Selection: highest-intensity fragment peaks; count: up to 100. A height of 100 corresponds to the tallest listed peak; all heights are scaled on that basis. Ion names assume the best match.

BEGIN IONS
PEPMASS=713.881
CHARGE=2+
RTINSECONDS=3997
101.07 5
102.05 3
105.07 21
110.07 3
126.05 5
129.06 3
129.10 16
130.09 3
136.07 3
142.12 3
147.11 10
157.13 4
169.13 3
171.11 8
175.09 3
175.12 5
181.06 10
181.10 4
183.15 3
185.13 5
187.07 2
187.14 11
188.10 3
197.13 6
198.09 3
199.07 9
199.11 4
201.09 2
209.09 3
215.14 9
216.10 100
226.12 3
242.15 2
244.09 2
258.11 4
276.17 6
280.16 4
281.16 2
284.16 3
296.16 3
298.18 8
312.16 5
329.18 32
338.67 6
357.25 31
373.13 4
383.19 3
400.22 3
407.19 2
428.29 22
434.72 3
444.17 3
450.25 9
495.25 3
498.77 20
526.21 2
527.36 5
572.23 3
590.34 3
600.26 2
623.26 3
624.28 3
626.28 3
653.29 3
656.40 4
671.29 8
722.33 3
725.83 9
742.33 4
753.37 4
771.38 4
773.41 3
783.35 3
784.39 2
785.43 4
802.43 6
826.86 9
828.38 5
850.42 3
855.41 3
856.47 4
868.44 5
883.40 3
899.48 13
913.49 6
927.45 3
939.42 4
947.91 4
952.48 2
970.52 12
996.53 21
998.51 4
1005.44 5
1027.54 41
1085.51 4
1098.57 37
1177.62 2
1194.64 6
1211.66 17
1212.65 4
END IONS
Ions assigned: y1 +K = 147.11; y3 +PL = 357.25; y4 +A = 428.29; y5 +V = 527.36; y6 +E = 656.40; y8 +AE = 856.47; y9 +G = 913.49; y10 +G = 970.52; y11 +G = 1027.54; y12 +A = 1098.57; y13 +L = 1211.66; b2 +SQ = 216.10; b3 +L = 329.18; b4 +A = 400.22; y1-H2O = 129.10; y1-NH3 = 130.09; y13-NH3 = 1194.64; b2-H2O = 198.09; b2-NH3 = 199.07; b3-NH3 = 312.16; b4-NH3 = 383.19; a2 = 188.10; int(AG) = 129.06; int(LA-CO) = 157.13; int(VA) = 171.11; int(LA) = 185.13; int(AE) = 201.09; int(QL) = 242.15; int(GAE) = 258.11; Imm-Q = 101.07; Imm-E = 102.05
Suggested sequence: SQLAGGGAEEVAPLK, 99%
Elemental formula: C61H103N17O22; Bonds covered: 11 of 14; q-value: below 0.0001; Source protein: Protein KHNYN (Khnyn, Q80U38); Residues: 285-299; Protein's organism: Mus musculus; Order not fixed by the main ion series: S1-Q2, A8-E9, P13-L14

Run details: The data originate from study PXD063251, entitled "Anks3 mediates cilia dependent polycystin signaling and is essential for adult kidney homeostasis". The sample comes from Mus musculus. Recorded for this sample: strain: Pkd1 flox/flox; Pax8rtTA; TetOCre; material: primary kidney cell culture; extract: anti-Anks3 immunoprecipitate, 75 kDa gel band. Cleavage enzyme: trypsin. Acquisition was done on Q Exactive Plus.